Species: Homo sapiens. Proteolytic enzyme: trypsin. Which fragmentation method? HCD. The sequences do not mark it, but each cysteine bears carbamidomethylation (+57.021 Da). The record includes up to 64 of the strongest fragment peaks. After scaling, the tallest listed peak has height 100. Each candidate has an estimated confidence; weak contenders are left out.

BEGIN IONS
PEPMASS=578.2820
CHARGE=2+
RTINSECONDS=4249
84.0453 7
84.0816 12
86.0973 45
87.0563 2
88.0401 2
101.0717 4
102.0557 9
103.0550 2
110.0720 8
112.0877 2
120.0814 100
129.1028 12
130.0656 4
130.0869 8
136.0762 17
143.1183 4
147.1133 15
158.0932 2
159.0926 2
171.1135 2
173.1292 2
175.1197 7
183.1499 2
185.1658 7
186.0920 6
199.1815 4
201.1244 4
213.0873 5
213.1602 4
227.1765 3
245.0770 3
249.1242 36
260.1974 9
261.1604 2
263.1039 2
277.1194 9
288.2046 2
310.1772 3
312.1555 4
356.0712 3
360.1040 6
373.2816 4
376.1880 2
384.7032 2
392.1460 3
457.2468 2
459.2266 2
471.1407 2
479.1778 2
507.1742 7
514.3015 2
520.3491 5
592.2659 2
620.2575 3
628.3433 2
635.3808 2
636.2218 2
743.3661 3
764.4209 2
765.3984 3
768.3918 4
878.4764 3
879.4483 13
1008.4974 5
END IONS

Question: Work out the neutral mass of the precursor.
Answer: 1154.549 Da, i.e. (m/z − 1.00728) × 2.

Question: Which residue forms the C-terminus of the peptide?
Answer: Lysine, i.e. K.

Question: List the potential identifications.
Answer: FEDEN[Deamidated]FILK
ID confidence: 0.99

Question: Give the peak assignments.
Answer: 147.1133 -> y1, 260.1974 -> y2, 373.2816 -> y3, 520.3491 -> y4, 635.3808 -> y5, 764.4209 -> y6, 879.4483 -> y7, 1008.4974 -> y8, 277.1194 -> b2, 392.1460 -> b3, 636.2218 -> b5, 129.1028 -> y1-H2O, 130.0869 -> y1-NH3, 249.1242 -> a2, 199.1815 -> internal IL-CO, 227.1765 -> internal IL, 245.0770 -> internal ED, 261.1604 -> internal FI, 263.1039 -> internal N[Deamidated]F, 360.1040 -> internal DEN[Deamidated], 376.1880 -> internal N[Deamidated]FI, 507.1742 -> internal DEN[Deamidated]F, 84.0453 -> imm E-H2O, 84.0816 -> imm K-NH3, 86.0973 -> imm L/I, 88.0401 -> imm D, 102.0557 -> imm E, 120.0814 -> imm F

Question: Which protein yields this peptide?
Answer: Peptidyl-prolyl cis-trans isomerase A (PPIA, P62937), residues 83 to 91.